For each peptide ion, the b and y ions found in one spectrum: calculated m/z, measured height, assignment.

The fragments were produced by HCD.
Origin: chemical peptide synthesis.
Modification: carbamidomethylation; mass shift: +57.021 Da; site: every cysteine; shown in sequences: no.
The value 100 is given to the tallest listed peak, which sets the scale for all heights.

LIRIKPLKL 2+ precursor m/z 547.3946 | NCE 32
132.102	11	y1
260.197	25	y2
361.258	5	b6^2+
373.281	2	y3
383.277	6	b3
417.800	9	b7^2+
470.334	8	y4
481.847	100	b8^2+
490.853	30	y8^2+
496.361	3	b4
624.456	36	b5
834.592	67	b7
980.698	2	y8

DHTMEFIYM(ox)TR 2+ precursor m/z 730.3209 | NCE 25
175.119	4	y1
253.093	100	b2
276.167	4	y2
354.141	34	b3
423.202	4	y3
485.181	10	b4
586.265	17	y4
614.224	18	b5
672.807	21	y10^2+
699.349	12	y5
761.292	10	b6
846.418	26	y6
874.376	9	b7
975.460	25	y7
1037.440	3	b8
1106.501	34	y8
1184.475	2	b9
1207.549	64	y9

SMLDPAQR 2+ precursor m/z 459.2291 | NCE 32
175.119	5	y1
219.080	22	b2
236.137	10	y4^2+
293.651	1	y5^2+
303.178	2	y2
332.164	1	b3
374.215	2	y3
447.191	1	b4
471.267	100	y4
586.294	14	y5
699.378	18	y6

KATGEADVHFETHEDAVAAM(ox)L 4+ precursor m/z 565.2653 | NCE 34
132.102	43	y1
200.139	6	b2
244.129	4	b5^2+
279.137	9	y2
301.187	2	b3
421.212	4	y4
455.225	9	b9^2+
475.225	8	b13^3+
487.251	2	b5
518.239	5	b14^3+
528.759	2	b10^2+
556.581	58	b15^3+
558.288	2	b6
580.260	100	b16^3+
593.280	5	b11^2+
613.283	23	b17^3+
636.962	10	b18^3+
643.804	7	b12^2+
660.641	2	b19^3+
673.315	19	b7
712.334	7	b13^2+
772.384	7	b8
776.855	2	b14^2+
834.368	6	b15^2+
835.387	2	y8
869.887	20	b16^2+
909.442	3	b9
919.421	8	b17^2+
954.940	5	b18^2+

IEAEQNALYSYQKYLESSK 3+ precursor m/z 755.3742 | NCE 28
147.113	3	y1
234.145	4	y2
243.134	63	b2
314.171	12	b3
321.177	11	y3
427.735	1	y7^2+
443.214	4	b4
450.219	6	y4
491.764	1	y8^2+
563.304	6	y5
571.272	1	b5
573.295	2	y9^2+
616.812	6	y10^2+
685.315	1	b6
698.343	11	y11^2+
726.367	8	y6
754.885	11	y12^2+
756.352	3	b7
790.404	12	y13^2+
847.425	23	y14^2+
854.462	5	y7
869.436	1	b8
911.455	24	y15^2+
975.976	22	y16^2+
982.520	5	y8
1011.494	100	y17^2+
1059.505	1	b18^2+
1076.016	28	y18^2+
1145.584	5	y9
1232.616	14	y10
1395.679	15	y11
1508.763	6	y12
1579.800	3	y13
1693.843	1	y14
1701.812	1	b14

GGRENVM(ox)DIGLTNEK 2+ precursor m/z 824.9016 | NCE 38
115.050	4	b2
147.113	80	y1
271.151	22	b3
276.155	58	y2
390.198	60	y3
400.194	10	b4
438.187	15	b8^2+
491.246	72	y4
514.237	25	b5
568.287	9	y10^2+
604.330	12	y5
613.305	32	b6
661.352	34	y6
760.341	13	b7
774.436	22	y7
875.368	100	b8
889.463	10	y8
988.452	22	b9
1045.473	60	b10
1158.557	20	b11

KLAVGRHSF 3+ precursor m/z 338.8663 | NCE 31
166.086	51	y1
253.118	21	y2
351.688	14	y6^2+
387.206	20	y7^2+
390.177	14	y3
603.300	100	y5
702.368	83	y6
773.405	71	y7

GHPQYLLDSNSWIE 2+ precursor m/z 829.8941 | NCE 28
148.060	29	y1
195.088	21	b2
261.145	100	y2
420.199	9	b4
447.224	13	y3
563.270	5	b10^2+
583.262	11	b5
606.786	45	b11^2+
696.346	17	b6
699.826	28	b12^2+
756.367	12	b13^2+
809.430	37	b7
924.457	27	b8
963.442	6	y8
1011.489	16	b9
1125.532	26	b10
1212.564	83	b11
1398.644	52	b12

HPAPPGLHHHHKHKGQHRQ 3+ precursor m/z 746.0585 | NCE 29
235.119	57	b2
306.156	17	b3
445.739	2	y7^2+
509.786	3	y8^2+
541.276	3	b10^2+
578.316	6	y9^2+
625.316	6	y5
646.845	8	y10^2+
673.852	2	b12^2+
715.375	5	y11^2+
753.411	5	y6
783.904	5	y12^2+
807.426	4	b8
840.446	2	y13^2+
868.957	4	y14^2+
890.470	18	y7
917.483	19	y15^2+
944.485	4	b9
966.010	100	y16^2+
1001.528	48	y17^2+
1018.565	7	y8
1050.055	36	y18^2+
1155.624	6	y9
1292.683	4	y10
1429.742	3	y11

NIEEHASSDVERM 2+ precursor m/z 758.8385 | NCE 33
150.058	7	y1
228.134	43	b2
306.159	14	y2
357.177	27	b3
435.202	7	y3
486.219	6	b4
516.232	44	y9^2+
534.270	40	y4
580.754	13	y10^2+
606.262	3	b11^2+
623.278	23	b5
645.275	23	y11^2+
649.297	9	y5
684.313	5	b12^2+
694.315	17	b6
701.817	11	y12^2+
736.329	19	y6
781.348	4	b7
823.361	76	y7
894.399	100	y8
983.406	6	b9
1031.458	59	y9
1160.500	35	y10
1211.517	3	b11
1289.543	37	y11